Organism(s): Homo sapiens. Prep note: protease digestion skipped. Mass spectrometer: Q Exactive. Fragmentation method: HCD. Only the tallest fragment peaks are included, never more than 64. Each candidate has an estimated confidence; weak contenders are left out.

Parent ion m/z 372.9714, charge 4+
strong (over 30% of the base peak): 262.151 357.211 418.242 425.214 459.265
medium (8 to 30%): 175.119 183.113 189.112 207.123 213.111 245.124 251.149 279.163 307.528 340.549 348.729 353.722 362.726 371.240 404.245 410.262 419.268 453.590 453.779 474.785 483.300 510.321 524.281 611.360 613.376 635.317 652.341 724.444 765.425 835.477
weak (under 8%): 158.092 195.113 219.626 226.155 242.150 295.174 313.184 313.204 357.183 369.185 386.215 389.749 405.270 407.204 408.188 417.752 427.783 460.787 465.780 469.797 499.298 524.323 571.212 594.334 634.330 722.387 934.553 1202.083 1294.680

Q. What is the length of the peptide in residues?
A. Peptide length = 12 residues.

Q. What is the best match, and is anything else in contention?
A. IQRTPKIQVYSR
Reliability: 99%

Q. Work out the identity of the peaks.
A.
- y1-NH3, 158.09
- y1, 175.12
- y3²⁺, 213.11
- int(PK), 226.16
- b2, 242.15
- y2-NH3, 245.12
- y2, 262.15
- b6-H2O²⁺, 353.72
- b6²⁺, 362.73
- int(QRT), 386.22
- y3-H2O, 407.20
- y3-NH3, 408.19
- b7-H2O²⁺, 410.26
- b7²⁺, 419.27
- y3, 425.21
- y11³⁺, 459.27
- b8-NH3²⁺, 474.79
- b8²⁺, 483.30
- b4, 499.30
- y4, 524.28
- b9-NH3²⁺, 524.32
- y5-H2O, 634.33
- y5-NH3, 635.32
- y5, 652.34
- b6, 724.44
- y6, 765.43

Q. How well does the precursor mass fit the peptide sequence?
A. Error in ppm: -0.5 (calculated m/z 372.9716).

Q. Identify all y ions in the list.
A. y1, y2, y3, y4, y5, y6 and y11.